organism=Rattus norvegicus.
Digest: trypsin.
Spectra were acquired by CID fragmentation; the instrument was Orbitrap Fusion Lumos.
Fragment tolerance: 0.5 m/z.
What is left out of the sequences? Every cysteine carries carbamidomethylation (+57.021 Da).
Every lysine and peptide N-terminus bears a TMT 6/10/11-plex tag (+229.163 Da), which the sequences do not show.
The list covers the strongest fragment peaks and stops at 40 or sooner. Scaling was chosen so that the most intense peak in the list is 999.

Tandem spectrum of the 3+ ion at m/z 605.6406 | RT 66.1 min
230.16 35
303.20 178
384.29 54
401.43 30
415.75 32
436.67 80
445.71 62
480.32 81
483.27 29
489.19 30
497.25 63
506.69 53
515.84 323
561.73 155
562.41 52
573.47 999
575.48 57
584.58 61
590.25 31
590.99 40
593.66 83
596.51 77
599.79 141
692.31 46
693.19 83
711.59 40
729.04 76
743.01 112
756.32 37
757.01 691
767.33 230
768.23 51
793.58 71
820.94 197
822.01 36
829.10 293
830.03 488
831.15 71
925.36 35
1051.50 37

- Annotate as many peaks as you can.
  y2: 303.20
b3++: 415.75
y9-H2O+++: 480.32
b4++: 497.25
b5++: 561.73
prec-H2O+++: 599.79
b7++: 692.31
y5: 693.19
y9++: 729.04
b8++: 757.01
b9++: 820.94

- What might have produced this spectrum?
  ENKYETCEQR
Est. probability: 99%

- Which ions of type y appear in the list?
  y2, y5 and y9.

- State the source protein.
  Complement C5 (C5, P08650), residues 709 to 718; it is shared, with other genes numbering 1.